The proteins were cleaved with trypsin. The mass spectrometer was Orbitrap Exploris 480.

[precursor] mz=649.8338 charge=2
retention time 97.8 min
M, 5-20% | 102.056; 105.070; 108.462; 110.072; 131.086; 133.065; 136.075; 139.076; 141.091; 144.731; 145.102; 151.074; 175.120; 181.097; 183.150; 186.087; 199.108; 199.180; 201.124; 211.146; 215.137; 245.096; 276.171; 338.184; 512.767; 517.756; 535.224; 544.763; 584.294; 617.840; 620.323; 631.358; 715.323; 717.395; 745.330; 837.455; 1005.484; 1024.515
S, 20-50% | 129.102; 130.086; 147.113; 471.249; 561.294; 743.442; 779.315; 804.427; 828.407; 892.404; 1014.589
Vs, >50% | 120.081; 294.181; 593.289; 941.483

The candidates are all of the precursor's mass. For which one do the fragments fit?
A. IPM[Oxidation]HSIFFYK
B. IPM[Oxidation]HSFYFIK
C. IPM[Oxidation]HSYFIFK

Answer: C

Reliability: 0.99
What each peak is: immonium H (110.072); immonium F (120.081); y1-H2O (129.102); y1-NH3 (130.086); immonium Y (136.075); y1 (147.113); a2 (183.150); b2 (211.146); internal-PM[Oxidation] (245.096); y2-H2O (276.171); y2 (294.181); y7^2 (471.249); y8-CH4SO^2 (512.767); y8^2 (544.763); y9-CH4SO^2 (561.294); y9^2 (593.289); y5 (717.395); b6 (745.330); internal-PM[Oxidation]HSYF (779.315); y6 (804.427); b7-CH4SO (828.407); b7 (892.404); y7 (941.483); b8 (1005.484)